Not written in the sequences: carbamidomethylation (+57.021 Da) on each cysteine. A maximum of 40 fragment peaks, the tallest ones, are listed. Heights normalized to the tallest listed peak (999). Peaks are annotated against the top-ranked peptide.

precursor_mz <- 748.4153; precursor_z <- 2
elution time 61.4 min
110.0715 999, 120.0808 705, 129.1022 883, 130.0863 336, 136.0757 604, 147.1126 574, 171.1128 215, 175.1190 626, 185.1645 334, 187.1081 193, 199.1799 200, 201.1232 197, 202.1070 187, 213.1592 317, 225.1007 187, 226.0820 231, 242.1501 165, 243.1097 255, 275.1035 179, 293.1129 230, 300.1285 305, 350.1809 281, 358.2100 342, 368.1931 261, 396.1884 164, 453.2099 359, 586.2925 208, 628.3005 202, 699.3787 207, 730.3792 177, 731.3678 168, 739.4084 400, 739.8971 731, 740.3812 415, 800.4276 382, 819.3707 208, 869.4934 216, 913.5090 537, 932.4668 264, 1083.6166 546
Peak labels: 129.1022: y1-H2O | 130.0863: y1-NH3 | 147.1126: y1 | 171.1128: int. GI | 225.1007: b2-H2O | 226.0820: b2-NH3 | 243.1097: b2 | 300.1285: b3 | 358.2100: y3 | 396.1884: b4-NH3 | 453.2099: b5-NH3 | 586.2925: y5 | 699.3787: y6 | 739.4084: precursor-H2O^2 | 739.8971: precursor-NH3^2 | 800.4276: y7 | 913.5090: y8 | 1083.6166: y10
Best match: QNGIGILTLNNPNK [99%]
Molecular formula: C64H110N20O21; Calculated monoisotopic mass: 1494.8154 Da; Intensity explained: 49%; Order not shown by the fragments: Q1-N2, G5-I6, P12-N13

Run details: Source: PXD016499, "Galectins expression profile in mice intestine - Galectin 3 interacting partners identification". Taxon: Mus musculus. Sample conditions: strain: C57BL/6; material: jejunum enterocytes. Proteolytic enzyme: trypsin. Ions fragmented via HCD.